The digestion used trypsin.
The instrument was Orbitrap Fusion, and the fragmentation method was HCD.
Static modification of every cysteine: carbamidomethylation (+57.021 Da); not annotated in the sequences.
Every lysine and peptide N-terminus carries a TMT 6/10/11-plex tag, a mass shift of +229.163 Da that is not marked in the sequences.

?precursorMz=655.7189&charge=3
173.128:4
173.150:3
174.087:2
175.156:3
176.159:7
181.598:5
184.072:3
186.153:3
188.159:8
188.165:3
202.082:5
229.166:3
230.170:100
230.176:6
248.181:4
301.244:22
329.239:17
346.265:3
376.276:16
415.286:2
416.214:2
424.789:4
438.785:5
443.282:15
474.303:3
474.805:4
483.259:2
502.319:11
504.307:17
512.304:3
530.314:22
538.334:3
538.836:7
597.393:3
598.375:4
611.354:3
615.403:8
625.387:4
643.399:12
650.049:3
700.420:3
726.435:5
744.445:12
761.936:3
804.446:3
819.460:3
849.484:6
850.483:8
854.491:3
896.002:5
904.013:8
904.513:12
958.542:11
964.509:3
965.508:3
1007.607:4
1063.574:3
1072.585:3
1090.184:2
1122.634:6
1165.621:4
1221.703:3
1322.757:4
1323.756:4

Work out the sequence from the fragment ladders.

Converting the precursor at m/z 655.7189 (3+) to neutral mass gives 1964.135 Da.

y-ion series, C-terminus onward, starting at 19.018 (water plus a proton):
y1 376.276: +357.258 = K(+229.16)
y(n) 1007.607: +631.331 = a stretch of undetermined residues
y(n) 1122.634: +115.027 = D
y(n) 1221.703: +99.069 = V
y(n) 1322.757: +101.054 = T
Interval from the last y ion to the full peptide (MH+): 642.39 = a stretch of undetermined residues

b ladder from the N-terminus, baseline proton = 1.007:
b1 329.239: +328.232 = V with the terminal +229.16
b2 443.282: +114.043 = N
b3 530.314: +87.032 = S
b4 643.399: +113.085 = L/I
b5 744.445: +101.046 = T
b7 958.542: +214.097 = maybe D + V; order not shown
b8 1072.585: +114.043 = N
How far from the last b ion to MH+ minus water? 874.55 = a stretch of undetermined residues

Joining the ladders at b 1072.585 and y 376.276: 517.29 = maybe C(+57.02) + K(+229.16); order not shown

Partial sequence: VNSLTVDN[517.29]K. Mass does not tell L from I, so L stands for either.

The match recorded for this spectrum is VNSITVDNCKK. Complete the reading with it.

C[Carbamidomethyl]K[TMT6plex] accounts for the 517.29 gap (calc. 517.289).
Its calculated mass is 1964.133 Da, and the precursor gives 1964.135.

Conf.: confident
Explained peaks: 174.087 = internal-NS-CO | 184.072 = internal-NS-H2O | 202.082 = internal-NS | 230.170 = cleaved tag | 301.244 = a1 | 329.239 = b1 | 376.276 = y1 | 415.286 = a2 | 416.214 = internal-NSIT | 443.282 = b2 | 502.319 = a3 | 504.307 = y4 2+ | 512.304 = b3-H2O | 530.314 = b3 | 611.354 = y6 2+ | 615.403 = a4 | 625.387 = b4-H2O | 643.399 = b4 | 650.049 = precursor-NH3 3+ | 726.435 = b5-H2O | 744.445 = b5 | 761.936 = y9 2+ | 958.542 = b7 | 1007.607 = y4 | 1072.585 = b8 | 1122.634 = y5 | 1221.703 = y6 | 1322.757 = y7 | 1323.756 = y7 isotope